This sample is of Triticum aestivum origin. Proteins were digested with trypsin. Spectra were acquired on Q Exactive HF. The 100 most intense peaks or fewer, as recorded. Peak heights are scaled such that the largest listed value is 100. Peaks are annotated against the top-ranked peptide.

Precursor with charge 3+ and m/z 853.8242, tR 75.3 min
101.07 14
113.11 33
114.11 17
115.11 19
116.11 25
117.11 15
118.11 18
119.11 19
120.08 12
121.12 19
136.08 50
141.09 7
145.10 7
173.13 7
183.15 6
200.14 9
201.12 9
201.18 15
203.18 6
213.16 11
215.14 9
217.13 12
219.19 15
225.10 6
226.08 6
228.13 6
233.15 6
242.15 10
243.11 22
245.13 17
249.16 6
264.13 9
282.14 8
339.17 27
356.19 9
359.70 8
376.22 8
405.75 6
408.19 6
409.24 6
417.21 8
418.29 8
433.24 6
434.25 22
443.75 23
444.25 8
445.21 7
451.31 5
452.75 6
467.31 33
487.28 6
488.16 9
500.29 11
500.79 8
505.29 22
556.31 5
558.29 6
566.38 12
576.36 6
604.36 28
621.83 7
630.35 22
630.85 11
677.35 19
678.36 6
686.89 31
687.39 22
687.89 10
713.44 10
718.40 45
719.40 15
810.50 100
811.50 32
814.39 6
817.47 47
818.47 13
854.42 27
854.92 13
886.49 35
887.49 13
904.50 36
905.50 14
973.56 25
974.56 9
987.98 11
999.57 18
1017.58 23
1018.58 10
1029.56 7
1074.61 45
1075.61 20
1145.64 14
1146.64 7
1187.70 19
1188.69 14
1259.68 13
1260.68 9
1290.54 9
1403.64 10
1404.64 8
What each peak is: none
Likeliest peptide: unknown
Measured neutral mass: 2558.451 Da